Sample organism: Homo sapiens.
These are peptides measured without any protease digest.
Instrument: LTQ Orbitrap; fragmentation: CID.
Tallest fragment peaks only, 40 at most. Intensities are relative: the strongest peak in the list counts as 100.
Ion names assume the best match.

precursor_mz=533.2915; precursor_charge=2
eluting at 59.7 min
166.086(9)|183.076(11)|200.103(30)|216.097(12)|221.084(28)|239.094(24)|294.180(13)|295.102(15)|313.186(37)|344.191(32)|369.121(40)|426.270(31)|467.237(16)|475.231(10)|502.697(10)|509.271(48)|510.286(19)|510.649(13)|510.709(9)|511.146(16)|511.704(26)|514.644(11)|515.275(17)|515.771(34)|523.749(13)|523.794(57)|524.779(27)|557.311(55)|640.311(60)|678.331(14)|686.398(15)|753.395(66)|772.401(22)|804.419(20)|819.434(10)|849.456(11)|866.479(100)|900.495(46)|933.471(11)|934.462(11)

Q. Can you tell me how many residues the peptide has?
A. Residues: 9.

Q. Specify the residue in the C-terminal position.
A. It is phenylalanine (F).

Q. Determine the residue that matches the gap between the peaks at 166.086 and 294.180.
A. The separation is 128.094, consistent with lysine (K) at residue mass 128.095.

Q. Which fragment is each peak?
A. 166.086 (y1 +F) | 294.180 (y2 +K) | 509.271 (y4 +SQ) | 640.311 (y5 +M) | 753.395 (y6 +L) | 866.479 (y7 +L) | 200.103 (b2 +AQ) | 313.186 (b3 +L) | 426.270 (b4 +L) | 557.311 (b5 +M) | 772.401 (b7 +SQ) | 900.495 (b8 +K) | 849.456 (y7-NH3) | 183.076 (b2-NH3) | 524.779 (precursor-NH3^2+) | 216.097 (internal SQ) | 344.191 (internal SQK) | 475.231 (internal MSQK)

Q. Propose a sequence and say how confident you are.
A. {"AQLLMSQKF": "99%"}

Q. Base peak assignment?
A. m/z 866.479 is assigned as y7, that is, the last 7 residues (LLMSQKF), charge 1+.

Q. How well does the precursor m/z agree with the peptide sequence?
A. The calculated m/z comes out at 533.2917, for an error of -0.4 ppm.

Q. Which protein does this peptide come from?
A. Disks large-associated protein 2 (DLGAP2, Q9P1A6), residues 912 to 920 (not unique: other genes encoding it, 1).